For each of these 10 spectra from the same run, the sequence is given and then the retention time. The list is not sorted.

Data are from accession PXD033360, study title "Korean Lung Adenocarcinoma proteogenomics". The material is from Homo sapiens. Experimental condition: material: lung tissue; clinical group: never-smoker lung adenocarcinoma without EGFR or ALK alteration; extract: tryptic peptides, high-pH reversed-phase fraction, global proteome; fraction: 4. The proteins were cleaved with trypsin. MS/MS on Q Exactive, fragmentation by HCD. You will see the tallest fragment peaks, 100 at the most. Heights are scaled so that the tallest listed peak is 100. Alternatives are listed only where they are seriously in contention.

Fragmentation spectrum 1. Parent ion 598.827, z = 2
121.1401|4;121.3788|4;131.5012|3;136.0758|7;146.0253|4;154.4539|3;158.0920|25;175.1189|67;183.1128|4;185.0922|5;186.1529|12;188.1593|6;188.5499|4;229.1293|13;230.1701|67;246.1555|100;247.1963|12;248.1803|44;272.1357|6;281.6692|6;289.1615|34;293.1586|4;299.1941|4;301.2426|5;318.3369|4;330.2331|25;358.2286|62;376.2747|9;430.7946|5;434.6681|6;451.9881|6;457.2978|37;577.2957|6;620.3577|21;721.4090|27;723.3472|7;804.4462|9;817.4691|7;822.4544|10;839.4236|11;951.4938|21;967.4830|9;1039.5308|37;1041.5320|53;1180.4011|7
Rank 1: (tmt)-QVYTTEAR (99%)
Assignments:
- 136.0758: immonium Y
- 158.0920: y1-NH3
- 175.1189: y1
- 229.1293: y2-NH3
- 230.1701: tag ion
- 246.1555: y2
- 330.2331: a1
- 358.2286: b1
- 457.2978: b2
- 577.2957: y5
- 620.3577: b3
- 721.4090: b4
- 804.4462: b5-H2O
- 822.4544: b5
- 839.4236: y7
- 951.4938: b6
RT (min): 80.8

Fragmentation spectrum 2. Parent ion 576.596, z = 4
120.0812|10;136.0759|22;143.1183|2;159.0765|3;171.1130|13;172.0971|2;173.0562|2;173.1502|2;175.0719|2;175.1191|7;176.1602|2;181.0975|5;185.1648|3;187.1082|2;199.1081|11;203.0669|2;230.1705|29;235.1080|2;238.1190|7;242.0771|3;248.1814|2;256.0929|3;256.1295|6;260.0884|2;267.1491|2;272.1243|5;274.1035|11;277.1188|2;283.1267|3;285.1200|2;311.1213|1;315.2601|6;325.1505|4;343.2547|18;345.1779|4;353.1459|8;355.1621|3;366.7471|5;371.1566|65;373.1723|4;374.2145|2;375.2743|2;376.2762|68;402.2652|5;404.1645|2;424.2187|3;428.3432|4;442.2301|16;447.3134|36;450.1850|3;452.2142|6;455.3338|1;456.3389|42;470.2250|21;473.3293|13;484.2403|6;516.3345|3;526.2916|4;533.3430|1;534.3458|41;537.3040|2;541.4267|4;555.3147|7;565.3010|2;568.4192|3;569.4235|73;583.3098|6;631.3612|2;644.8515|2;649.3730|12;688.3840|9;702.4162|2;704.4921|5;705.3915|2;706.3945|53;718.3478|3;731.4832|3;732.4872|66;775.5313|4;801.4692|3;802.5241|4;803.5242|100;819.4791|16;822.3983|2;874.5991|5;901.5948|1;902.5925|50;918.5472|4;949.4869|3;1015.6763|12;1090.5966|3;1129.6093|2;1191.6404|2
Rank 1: (tmt)-LLIYAVLPTGDVIGDSAK(tmt) (99%)
Assignments:
- 136.0759: immonium Y
- 143.1183: int. AV-CO
- 159.0765: int. TG
- 171.1130: int. AV
- 173.0562: int. GD
- 175.0719: int. DS-CO
- 181.0975: int. PT-H2O
- 199.1081: int. PT
- 203.0669: int. DS
- 230.1705: tag ion
- 235.1080: int. YA
- 238.1190: int. PTG-H2O
- 242.0771: int. GDS-H2O
- 256.0929: int. TGD-H2O
- 256.1295: int. PTG
- 260.0884: int. GDS
- 272.1243: int. GDV
- 274.1035: int. TGD
- 315.2601: a1
- 343.2547: b1
- 371.1566: int. PTGD
- 373.1723: int. TGDV
- 376.2762: y1
- 428.3432: a2
- 447.3134: y2
- 456.3389: b2
- 470.2250: int. PTGDV
- 516.3345: y3-H2O
- 534.3458: y3
- 541.4267: a3
- 569.4235: b3
- 583.3098: int. PTGDVI
- 631.3612: y4-H2O
- 644.8515: y11(2+)
- 649.3730: y4
- 688.3840: y5-H2O
- 704.4921: a4
- 706.3945: y5
- 732.4872: b4
- 775.5313: a5
- 801.4692: y6-H2O
- 803.5242: b5
- 819.4791: y6
- 874.5991: a6
- 902.5925: b6
- 918.5472: y7
- 1015.6763: b7
- 1090.5966: y9
- 1191.6404: y10
RT (min): 177.4

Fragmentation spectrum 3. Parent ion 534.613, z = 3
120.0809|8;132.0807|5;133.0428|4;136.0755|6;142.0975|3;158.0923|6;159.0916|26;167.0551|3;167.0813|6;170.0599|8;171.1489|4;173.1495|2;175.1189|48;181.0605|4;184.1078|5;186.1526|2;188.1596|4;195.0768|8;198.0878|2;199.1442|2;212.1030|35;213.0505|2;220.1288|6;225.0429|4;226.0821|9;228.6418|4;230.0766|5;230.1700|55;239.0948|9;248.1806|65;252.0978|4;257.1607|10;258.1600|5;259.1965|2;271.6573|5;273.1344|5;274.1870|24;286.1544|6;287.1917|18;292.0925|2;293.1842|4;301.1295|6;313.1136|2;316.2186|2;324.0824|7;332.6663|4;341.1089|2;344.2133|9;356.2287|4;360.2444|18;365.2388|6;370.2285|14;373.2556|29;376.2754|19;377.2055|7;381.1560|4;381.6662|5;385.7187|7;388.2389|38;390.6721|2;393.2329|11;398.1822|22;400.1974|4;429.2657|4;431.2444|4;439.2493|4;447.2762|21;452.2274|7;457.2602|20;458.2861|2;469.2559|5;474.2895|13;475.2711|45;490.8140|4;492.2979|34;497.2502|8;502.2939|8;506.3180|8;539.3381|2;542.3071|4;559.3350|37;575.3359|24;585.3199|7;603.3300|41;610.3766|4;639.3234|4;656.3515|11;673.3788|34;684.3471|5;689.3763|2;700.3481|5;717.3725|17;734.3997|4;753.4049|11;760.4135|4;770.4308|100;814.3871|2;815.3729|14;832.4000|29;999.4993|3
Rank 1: (tmt)-GTSQNDPNWVVR (99%)
Assignments:
- 158.0923: y1-NH3
- 159.0916: immonium W
- 171.1489: int. VV-CO
- 175.1189: y1
- 184.1078: int. PN-CO
- 199.1442: int. VV
- 212.1030: int. PN
- 230.0766: int. ND
- 230.1700: tag ion
- 257.1607: y2-NH3
- 258.1600: int. WV-CO
- 259.1965: a1
- 271.6573: y4-NH3(2+)
- 273.1344: int. NW-CO
- 274.1870: y2
- 286.1544: int. WV
- 287.1917: b1
- 301.1295: int. NW
- 356.2287: y3-NH3
- 360.2444: a2
- 370.2285: b2-H2O
- 373.2556: y3
- 377.2055: y6-NH3(2+)
- 385.7187: y6(2+)
- 388.2389: b2
- 398.1822: int. PNW
- 400.1974: int. NWV
- 447.2762: a3
- 457.2602: b3-H2O
- 475.2711: b3
- 497.2502: int. PNWV
- 542.3071: y4-NH3
- 559.3350: y4
- 575.3359: a4
- 585.3199: b4-H2O
- 603.3300: b4
- 656.3515: y5-NH3
- 673.3788: y5
- 689.3763: a5
- 700.3481: b5-NH3
- 717.3725: b5
- 753.4049: y6-NH3
- 770.4308: y6
- 814.3871: b6-H2O
- 815.3729: b6-NH3
- 832.4000: b6
- 999.4993: y8
RT (min): 110.3

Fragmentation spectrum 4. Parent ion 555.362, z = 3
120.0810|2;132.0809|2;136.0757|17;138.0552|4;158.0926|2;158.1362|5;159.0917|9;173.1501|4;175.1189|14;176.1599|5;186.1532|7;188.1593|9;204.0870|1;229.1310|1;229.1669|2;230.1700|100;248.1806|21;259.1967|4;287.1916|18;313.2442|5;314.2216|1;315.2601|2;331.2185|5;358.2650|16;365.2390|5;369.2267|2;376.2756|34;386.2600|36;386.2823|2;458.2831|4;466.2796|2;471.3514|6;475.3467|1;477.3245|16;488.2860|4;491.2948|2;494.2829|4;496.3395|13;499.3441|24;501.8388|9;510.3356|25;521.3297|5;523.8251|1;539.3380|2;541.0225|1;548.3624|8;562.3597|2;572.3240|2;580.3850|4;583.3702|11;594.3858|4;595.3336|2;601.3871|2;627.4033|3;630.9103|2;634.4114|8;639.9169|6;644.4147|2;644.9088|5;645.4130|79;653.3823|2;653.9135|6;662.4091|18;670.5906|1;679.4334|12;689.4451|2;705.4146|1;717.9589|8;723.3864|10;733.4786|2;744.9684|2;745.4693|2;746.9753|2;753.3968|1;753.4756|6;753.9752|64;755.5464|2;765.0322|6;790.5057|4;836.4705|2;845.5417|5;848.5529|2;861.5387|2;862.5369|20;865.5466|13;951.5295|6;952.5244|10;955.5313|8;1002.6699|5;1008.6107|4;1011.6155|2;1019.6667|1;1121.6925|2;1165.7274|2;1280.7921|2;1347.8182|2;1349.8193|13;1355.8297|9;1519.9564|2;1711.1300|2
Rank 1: (tmt)-GVIYK(tmt)PATK(tmt) (99%)
Assignments:
- 136.0757: immonium Y
- 230.1700: tag ion
- 259.1967: a1
- 287.1916: b1
- 358.2650: a2
- 376.2756: y1
- 386.2600: b2
- 471.3514: a3
- 477.3245: y2
- 499.3441: b3
- 501.8388: y5(2+)
- 510.3356: b5(2+)
- 521.3297: int. YK(tmt)
- 548.3624: y3
- 583.3702: y6(2+)
- 594.3858: b7(2+)
- 627.4033: y4-H2O
- 630.9103: y7-H2O(2+)
- 634.4114: a4
- 639.9169: y7(2+)
- 644.9088: b8(2+)
- 645.4130: y4
- 662.4091: b4
- 689.4451: y8(2+)
- 733.4786: int. VIYK(tmt)
- 1002.6699: y5
- 1019.6667: b5
- 1165.7274: y6
RT (min): 107.5

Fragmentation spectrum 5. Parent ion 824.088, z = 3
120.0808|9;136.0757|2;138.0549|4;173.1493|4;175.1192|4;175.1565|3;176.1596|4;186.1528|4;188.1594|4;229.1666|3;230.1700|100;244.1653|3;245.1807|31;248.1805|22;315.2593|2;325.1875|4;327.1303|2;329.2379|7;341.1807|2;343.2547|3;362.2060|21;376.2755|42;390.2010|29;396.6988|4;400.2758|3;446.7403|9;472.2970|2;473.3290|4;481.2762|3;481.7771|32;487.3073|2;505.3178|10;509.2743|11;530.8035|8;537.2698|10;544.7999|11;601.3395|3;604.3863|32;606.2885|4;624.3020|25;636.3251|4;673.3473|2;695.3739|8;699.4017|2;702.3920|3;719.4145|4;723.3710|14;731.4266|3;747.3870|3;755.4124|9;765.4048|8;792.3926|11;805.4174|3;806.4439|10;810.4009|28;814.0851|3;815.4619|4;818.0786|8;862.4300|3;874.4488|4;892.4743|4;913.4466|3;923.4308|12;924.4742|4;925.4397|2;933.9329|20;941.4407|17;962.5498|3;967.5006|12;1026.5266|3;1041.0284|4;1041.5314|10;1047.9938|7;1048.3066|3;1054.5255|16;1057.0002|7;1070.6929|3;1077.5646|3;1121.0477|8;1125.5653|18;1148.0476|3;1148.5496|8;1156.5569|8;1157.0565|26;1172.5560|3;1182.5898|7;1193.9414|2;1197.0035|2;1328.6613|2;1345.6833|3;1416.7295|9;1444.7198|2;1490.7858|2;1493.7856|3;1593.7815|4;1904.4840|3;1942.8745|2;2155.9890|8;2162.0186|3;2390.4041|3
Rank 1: (tmt)-C(cam)FSVSMLAGPNDRSDVEK(tmt) (99%)
Assignments:
- 120.0808: immonium F
- 230.1700: tag ion
- 327.1303: int. PND
- 362.2060: a1
- 376.2755: y1
- 390.2010: b1
- 481.7771: y6(2+)
- 487.3073: y2-H2O
- 505.3178: y2
- 509.2743: a2
- 537.2698: b2
- 604.3863: y3
- 606.2885: b3-H2O
- 624.3020: b3
- 636.3251: y9-NH3(2+)
- 673.3473: y10(2+)
- 695.3739: a4
- 702.3920: y4-NH3
- 719.4145: y4
- 723.3710: b4
- 765.4048: y12(2+)
- 792.3926: b5-H2O
- 806.4439: y5
- 810.4009: b5
- 818.0786: prec-H2O(3+)
- 874.4488: y14(2+)
- 913.4466: a6
- 923.4308: b6-H2O
- 933.9329: b15(2+)
- 941.4407: b6
- 962.5498: y6
- 967.5006: y16(2+)
- 1026.5266: a7
- 1041.0284: y17(2+)
- 1041.5314: y17(2+)+i
- 1047.9938: b17(2+)
- 1054.5255: b7
- 1077.5646: y7
- 1125.5653: b8
- 1182.5898: b9
- 1328.6613: y10-NH3
- 1345.6833: y10
- 1416.7295: y11
RT (min): 142.5

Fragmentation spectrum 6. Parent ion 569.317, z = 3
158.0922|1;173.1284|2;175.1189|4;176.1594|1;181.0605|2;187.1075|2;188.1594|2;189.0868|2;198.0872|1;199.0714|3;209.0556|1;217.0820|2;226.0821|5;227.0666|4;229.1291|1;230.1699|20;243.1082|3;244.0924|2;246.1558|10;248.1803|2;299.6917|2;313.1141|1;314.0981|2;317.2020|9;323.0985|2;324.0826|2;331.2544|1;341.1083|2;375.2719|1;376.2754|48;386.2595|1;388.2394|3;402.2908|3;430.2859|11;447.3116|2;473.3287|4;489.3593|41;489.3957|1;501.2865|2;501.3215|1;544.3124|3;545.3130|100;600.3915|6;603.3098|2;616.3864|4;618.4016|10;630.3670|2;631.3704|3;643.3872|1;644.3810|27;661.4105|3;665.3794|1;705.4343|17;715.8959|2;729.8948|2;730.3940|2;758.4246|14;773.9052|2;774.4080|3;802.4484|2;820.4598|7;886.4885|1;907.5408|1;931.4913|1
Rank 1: (tmt)-SLDVNQDSELK(tmt) (99%)
Assignments:
- 189.0868: int. SE-CO
- 199.0714: int. SE-H2O
- 217.0820: int. SE
- 230.1699: tag ion
- 243.1082: int. NQ
- 244.0924: int. QD
- 317.2020: b1
- 376.2754: y1
- 402.2908: a2
- 430.2859: b2
- 489.3593: y2
- 545.3130: b3
- 600.3915: y3-H2O
- 616.3864: a4
- 618.4016: y3
- 644.3810: b4
- 705.4343: y4
- 758.4246: b5
- 802.4484: y5-H2O
- 820.4598: y5
- 886.4885: b6
- 931.4913: y6-NH3
RT (min): 123.3

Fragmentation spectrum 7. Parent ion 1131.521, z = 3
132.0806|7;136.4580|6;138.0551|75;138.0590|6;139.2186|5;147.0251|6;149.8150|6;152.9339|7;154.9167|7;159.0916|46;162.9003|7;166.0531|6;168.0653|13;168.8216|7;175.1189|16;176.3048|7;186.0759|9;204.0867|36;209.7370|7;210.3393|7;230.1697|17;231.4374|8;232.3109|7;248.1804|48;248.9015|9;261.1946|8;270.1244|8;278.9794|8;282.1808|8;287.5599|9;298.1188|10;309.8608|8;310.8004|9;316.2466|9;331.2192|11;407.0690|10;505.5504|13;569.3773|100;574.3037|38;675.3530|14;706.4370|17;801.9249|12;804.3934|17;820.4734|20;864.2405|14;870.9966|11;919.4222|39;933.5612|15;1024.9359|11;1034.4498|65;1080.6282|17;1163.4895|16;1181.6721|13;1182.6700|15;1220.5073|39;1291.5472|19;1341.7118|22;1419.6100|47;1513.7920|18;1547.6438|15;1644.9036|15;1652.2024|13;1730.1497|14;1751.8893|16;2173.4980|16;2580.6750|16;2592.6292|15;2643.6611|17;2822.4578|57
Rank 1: (tmt)-TQDTEDDEGAQWNC(cam)TAC(cam)TFLNHPALIR (99%)
Assignments:
- 159.0916: immonium W
- 175.1189: y1
- 230.1697: tag ion
- 282.1808: int. PAL
- 331.2192: b1
- 569.3773: y5
- 574.3037: b3
- 675.3530: b4
- 706.4370: y6
- 804.3934: b5
- 820.4734: y7
- 919.4222: b6
- 933.5612: y8
- 1034.4498: b7
- 1080.6282: y9
- 1163.4895: b8
- 1181.6721: y10
- 1182.6700: y10+i
- 1220.5073: b9
- 1291.5472: b10
- 1341.7118: y11
- 1419.6100: b11
- 1513.7920: y13
RT (min): 154.9

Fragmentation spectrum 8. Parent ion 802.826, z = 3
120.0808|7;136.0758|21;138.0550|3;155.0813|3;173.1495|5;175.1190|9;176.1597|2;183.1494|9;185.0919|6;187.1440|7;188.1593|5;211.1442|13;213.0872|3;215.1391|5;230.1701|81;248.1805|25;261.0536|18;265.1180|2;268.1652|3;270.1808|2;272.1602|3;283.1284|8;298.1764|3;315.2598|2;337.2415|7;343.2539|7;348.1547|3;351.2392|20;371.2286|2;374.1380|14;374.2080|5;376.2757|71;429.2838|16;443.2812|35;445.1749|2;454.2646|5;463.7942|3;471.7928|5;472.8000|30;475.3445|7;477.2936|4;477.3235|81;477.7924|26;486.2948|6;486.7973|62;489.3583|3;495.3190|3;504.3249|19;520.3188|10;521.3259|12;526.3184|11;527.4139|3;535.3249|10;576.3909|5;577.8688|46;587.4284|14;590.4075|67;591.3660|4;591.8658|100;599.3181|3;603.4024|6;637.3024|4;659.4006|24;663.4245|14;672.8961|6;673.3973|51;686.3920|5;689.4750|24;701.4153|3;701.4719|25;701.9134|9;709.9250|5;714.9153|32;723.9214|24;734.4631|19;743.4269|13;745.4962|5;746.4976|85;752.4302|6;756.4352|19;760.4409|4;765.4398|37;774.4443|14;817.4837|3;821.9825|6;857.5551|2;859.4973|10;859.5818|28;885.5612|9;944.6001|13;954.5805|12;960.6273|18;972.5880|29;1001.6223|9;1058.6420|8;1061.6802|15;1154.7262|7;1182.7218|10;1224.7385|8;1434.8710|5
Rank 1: (tmt)-K(tmt)NPSSPLYTTLGVITK(tmt) (99%)
Assignments:
- 136.0758: immonium Y
- 183.1494: int. PL-CO
- 185.0919: int. PS
- 187.1440: int. TL-CO
- 211.1442: int. PL
- 215.1391: int. TL
- 230.1701: tag ion
- 265.1180: int. YT
- 270.1808: int. LGV
- 272.1602: int. TLG
- 298.1764: int. SPL
- 351.2392: b2(2+)
- 371.2286: int. TLGV
- 374.2080: int. PLY
- 376.2757: y1
- 443.2812: b4(2+)
- 477.3235: y2
- 477.7924: b5-H2O(2+)
- 486.7973: b5(2+)
- 526.3184: b6-H2O(2+)
- 535.3249: b6(2+)
- 587.4284: b1
- 590.4075: y3
- 591.8658: b7(2+)
- 673.3973: b8(2+)
- 689.4750: y4
- 701.4719: b2
- 714.9153: b9-H2O(2+)
- 723.9214: b9(2+)
- 746.4976: y5
- 765.4398: b10-H2O(2+)
- 774.4443: b10(2+)
- 821.9825: b11-H2O(2+)
- 857.5551: a4
- 859.4973: b12(2+)
- 859.5818: y6
- 885.5612: b4
- 954.5805: b5-H2O
- 960.6273: y7
- 972.5880: b5
- 1061.6802: y8
- 1154.7262: a7
- 1182.7218: b7
- 1224.7385: y9
- 1434.8710: y11
RT (min): 150.0

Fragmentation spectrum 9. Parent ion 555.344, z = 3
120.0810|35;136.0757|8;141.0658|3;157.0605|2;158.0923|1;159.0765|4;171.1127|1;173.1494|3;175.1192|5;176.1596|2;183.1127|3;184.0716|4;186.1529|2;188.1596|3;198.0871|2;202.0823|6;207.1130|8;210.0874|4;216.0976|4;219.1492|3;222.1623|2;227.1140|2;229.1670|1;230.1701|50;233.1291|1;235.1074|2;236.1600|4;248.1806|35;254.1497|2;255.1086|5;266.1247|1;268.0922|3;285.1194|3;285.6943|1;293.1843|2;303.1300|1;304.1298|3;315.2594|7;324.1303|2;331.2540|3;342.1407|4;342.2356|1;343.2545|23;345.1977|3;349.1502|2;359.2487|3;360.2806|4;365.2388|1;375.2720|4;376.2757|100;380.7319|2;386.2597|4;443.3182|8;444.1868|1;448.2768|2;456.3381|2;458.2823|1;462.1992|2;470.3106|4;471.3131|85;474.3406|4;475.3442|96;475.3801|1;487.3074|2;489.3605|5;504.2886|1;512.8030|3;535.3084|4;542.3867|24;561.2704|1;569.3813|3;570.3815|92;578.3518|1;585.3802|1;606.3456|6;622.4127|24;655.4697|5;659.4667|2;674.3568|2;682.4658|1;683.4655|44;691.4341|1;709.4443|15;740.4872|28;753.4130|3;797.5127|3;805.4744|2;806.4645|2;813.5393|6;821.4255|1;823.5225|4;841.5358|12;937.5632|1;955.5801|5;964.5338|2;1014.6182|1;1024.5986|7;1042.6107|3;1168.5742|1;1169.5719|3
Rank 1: (tmt)-LQVLGTNSFVK(tmt) (99%)
Assignments:
- 120.0810: immonium F
- 141.0658: int. GT-H2O
- 159.0765: int. GT
- 171.1127: int. LG
- 184.0716: int. NS-H2O
- 198.0871: int. TN-H2O
- 202.0823: int. NS
- 207.1130: int. SF-CO
- 216.0976: int. TN
- 230.1701: tag ion
- 235.1074: int. SF
- 285.1194: int. TNS-H2O
- 303.1300: int. TNS
- 315.2594: a1
- 343.2545: b1
- 349.1502: int. NSF
- 359.2487: y1-NH3
- 376.2757: y1
- 443.3182: a2
- 471.3131: b2
- 475.3442: y2
- 542.3867: a3
- 570.3815: b3
- 622.4127: y3
- 655.4697: a4
- 683.4655: b4
- 691.4341: y4-H2O
- 709.4443: y4
- 740.4872: b5
- 805.4744: y5-H2O
- 806.4645: y5-NH3
- 813.5393: a6
- 823.5225: b6-H2O
- 841.5358: b6
- 937.5632: b7-H2O
- 955.5801: b7
- 964.5338: y7-NH3
- 1014.6182: a8
- 1024.5986: b8-H2O
- 1042.6107: b8
RT (min): 155.0

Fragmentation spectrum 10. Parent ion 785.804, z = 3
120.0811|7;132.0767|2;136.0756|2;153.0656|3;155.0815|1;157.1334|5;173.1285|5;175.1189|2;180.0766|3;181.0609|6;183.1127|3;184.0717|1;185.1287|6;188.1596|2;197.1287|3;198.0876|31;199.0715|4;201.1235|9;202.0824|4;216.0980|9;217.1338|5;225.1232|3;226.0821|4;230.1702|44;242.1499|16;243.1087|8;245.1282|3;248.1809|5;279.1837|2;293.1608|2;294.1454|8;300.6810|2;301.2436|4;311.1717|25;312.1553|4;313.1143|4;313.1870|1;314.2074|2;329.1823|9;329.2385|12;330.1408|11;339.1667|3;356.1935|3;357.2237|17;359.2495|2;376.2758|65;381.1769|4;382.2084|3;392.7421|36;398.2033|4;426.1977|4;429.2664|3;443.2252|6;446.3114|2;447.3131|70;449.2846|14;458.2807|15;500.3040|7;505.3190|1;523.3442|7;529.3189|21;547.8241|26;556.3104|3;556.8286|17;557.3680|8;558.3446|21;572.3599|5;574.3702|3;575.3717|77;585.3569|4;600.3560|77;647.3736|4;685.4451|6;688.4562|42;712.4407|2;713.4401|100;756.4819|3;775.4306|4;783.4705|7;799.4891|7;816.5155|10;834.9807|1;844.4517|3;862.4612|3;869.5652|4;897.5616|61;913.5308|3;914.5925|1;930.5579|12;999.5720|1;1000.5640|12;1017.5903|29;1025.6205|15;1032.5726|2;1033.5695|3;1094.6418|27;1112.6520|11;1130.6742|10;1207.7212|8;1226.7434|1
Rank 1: (tmt)-VEAALALQSLISNQIQAK(tmt) (99%)
Assignments:
- 157.1334: int. AL-CO
- 173.1285: int. SL-CO
- 183.1127: int. SL-H2O
- 184.0717: int. SN-H2O
- 185.1287: int. AL
- 198.0876: int. QS-H2O
- 201.1235: int. SL
- 202.0824: int. SN
- 216.0980: int. QS
- 230.1702: tag ion
- 242.1499: int. LQ
- 243.1087: int. NQ
- 301.2436: a1
- 311.1717: int. LQS-H2O
- 313.1870: int. ALQ
- 314.2074: int. SLI
- 329.1823: int. LQS
- 329.2385: b1
- 330.1408: int. SNQ
- 356.1935: int. NQI
- 359.2495: y1-NH3
- 376.2758: y1
- 443.2252: int. ISNQ
- 447.3131: y2
- 458.2807: b2
- 529.3189: b3
- 558.3446: y3-NH3
- 572.3599: a4
- 575.3717: y3
- 600.3560: b4
- 685.4451: a5
- 688.4562: y4
- 713.4401: b5
- 799.4891: y5-NH3
- 816.5155: y5
- 869.5652: a7
- 897.5616: b7
- 913.5308: y6-NH3
- 930.5579: y6
- 999.5720: y7-H2O
- 1000.5640: y7-NH3
- 1017.5903: y7
- 1025.6205: b8
- 1094.6418: b9-H2O
- 1112.6520: b9
- 1130.6742: y8
- 1207.7212: b10-H2O
RT (min): 176.6